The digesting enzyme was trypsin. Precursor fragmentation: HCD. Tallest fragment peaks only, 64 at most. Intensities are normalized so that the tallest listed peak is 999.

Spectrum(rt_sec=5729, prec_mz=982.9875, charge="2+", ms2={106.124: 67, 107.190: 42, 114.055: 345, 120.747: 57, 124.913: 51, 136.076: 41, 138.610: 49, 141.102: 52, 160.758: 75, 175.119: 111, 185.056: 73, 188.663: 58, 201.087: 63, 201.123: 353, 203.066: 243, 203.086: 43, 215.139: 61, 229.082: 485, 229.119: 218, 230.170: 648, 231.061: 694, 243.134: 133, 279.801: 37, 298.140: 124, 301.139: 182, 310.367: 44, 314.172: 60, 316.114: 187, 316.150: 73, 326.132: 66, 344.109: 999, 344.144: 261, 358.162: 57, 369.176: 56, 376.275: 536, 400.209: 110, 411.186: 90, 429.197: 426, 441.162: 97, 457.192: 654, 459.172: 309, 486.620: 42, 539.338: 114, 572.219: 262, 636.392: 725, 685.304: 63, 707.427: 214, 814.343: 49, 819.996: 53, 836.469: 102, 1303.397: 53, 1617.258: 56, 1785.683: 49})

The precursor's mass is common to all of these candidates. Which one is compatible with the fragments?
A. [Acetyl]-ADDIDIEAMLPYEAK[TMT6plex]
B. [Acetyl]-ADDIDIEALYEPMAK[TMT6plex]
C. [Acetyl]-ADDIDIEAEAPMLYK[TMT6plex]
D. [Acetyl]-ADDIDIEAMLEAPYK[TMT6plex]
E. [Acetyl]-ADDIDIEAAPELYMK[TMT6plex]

D

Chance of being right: 0.99
Marked peaks:
114.055	b(1)
136.076	Imm-Y
201.087	a(2)
201.123	int(DI-CO)
203.066	int(DD-CO)
203.086	int(AM)
215.139	int(IE-CO)
229.082	b(2)
229.119	int(DI)
230.170	tag ion
231.061	int(DD)
243.134	int(IE)
298.140	int(EAP)
314.172	int(IEA)
316.114	a(3)
344.109	b(3)
344.144	int(DDI)
358.162	int(DIE)
376.275	y(1)
429.197	a(4)
457.192	b(4)
459.172	int(DDID)
539.338	y(2)
572.219	b(5)
636.392	y(3)
685.304	b(6)
707.427	y(4)
814.343	b(7)
836.469	y(5)